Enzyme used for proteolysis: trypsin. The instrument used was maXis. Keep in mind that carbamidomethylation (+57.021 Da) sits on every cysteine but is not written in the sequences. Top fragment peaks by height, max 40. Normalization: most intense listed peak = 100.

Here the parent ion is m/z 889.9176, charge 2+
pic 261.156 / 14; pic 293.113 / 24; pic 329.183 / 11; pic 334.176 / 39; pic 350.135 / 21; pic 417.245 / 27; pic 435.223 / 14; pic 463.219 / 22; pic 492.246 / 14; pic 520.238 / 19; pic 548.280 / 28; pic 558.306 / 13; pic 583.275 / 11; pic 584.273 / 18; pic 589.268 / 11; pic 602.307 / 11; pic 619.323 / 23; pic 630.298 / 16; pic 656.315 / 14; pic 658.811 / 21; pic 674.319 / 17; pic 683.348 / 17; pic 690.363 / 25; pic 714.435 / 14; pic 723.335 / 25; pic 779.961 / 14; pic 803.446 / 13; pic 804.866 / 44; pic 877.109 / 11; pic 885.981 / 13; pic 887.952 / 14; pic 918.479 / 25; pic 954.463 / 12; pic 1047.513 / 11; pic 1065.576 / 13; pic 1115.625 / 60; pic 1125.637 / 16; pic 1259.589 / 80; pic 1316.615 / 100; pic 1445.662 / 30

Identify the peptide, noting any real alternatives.
- GLYEGPDEDLAAMLER, 99%

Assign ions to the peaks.
293.113 int YE, 334.176 b3, 350.135 int YEG, 417.245 y3, 435.223 a4, 463.219 b4, 492.246 a5, 520.238 b5, 548.280 y4, 619.323 y5, 630.298 y11^2+, 658.811 y12^2+, 690.363 y6, 723.335 y13^2+, 803.446 y7, 804.866 y14^2+, 918.479 y8, 1047.513 y9, 1259.589 y11, 1316.615 y12, 1445.662 y13

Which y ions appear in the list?
y3, y4, y5, y6, y7, y8, y9, y11, y12, y13 and y14.

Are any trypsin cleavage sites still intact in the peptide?
It has none.